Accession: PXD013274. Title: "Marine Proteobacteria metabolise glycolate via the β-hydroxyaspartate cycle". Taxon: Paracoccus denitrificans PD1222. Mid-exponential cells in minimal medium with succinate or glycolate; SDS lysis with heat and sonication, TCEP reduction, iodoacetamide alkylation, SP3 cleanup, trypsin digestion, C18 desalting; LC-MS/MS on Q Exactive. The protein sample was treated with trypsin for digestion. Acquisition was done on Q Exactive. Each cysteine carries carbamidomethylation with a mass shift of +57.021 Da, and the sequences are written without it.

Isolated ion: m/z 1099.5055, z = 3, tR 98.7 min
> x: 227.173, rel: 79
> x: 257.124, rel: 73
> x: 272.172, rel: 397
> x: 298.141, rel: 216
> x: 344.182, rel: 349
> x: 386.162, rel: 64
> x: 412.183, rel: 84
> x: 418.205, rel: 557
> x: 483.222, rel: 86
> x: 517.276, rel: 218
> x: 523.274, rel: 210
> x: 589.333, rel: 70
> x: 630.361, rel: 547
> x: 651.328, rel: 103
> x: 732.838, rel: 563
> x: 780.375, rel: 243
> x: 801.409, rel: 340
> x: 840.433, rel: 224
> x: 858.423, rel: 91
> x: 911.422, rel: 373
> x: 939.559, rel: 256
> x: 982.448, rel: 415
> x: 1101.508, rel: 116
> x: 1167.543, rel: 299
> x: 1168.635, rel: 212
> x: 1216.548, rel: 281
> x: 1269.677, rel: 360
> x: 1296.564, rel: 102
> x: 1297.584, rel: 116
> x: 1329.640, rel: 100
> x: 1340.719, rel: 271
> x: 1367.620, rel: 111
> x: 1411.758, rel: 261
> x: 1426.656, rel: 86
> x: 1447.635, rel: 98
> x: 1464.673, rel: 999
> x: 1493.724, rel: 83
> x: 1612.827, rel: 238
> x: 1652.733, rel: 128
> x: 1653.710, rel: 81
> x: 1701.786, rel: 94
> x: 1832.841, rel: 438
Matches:
1. AQGFSVLHPMGWDAFGMPAENAAMEQGGHPR, probability 0.90
PTMs: none
Calculated monoisotopic mass: 3295.4750 Da
Mass error: +6.0 ppm
Protein: Leucine--tRNA ligase (leuS, A1B5Q5)
Position in protein: 65-95
Measured neutral mass: 3295.495 Da
Order not fixed by the main ion series: A1-G3, F4-L7, P9-D13, A14-F15, N21-A22, G27-H29, P30-R31
Interpreted peaks: 257.124 b3 | 272.172 y2 | 298.141 internal PAE | 412.183 internal PAEN | 483.222 y9-NH3²⁺ | 523.274 y5 | 651.328 y6 | 732.838 y14²⁺ | 780.375 y7 | 840.433 b8 | 911.422 y8 | 982.448 y9 | 1167.543 y11 | 1296.564 y12 | 1297.584 y24²⁺ | 1367.620 y13 | 1426.656 b13 | 1447.635 y14-NH3 | 1464.673 y14 | 1652.733 y16 | 1701.786 b16 | 1832.841 b17